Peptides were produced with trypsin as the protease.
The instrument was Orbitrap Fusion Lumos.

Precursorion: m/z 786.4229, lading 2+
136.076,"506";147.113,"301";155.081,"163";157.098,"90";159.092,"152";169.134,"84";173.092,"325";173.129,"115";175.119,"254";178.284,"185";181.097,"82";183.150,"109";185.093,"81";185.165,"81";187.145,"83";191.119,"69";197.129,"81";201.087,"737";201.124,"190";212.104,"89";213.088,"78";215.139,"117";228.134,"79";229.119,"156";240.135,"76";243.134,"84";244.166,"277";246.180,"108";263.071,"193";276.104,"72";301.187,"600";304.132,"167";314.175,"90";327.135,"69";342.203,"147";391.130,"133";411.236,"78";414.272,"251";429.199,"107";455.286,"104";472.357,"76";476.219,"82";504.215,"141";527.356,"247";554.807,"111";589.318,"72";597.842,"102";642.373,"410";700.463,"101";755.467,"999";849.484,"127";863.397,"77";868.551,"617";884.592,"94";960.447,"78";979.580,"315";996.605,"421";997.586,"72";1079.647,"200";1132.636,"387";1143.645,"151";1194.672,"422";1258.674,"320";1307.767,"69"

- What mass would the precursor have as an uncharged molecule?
  Taking the proton mass 1.00728 off the m/z and then multiplying by 2 gives 1570.831 Da.

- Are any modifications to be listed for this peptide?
  No, nothing to report.

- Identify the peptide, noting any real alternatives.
  SEIDMQILDLLGPK
Confidence in the match: 98%

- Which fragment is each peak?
  y1 at 147.113, y2 at 244.166, y3 at 301.187, internal ILD at 342.203, y4 at 414.272, internal ILDL at 455.286, y5 at 527.356, y7 at 755.467, y8 at 868.551, y9-NH3 at 979.580, y9 at 996.605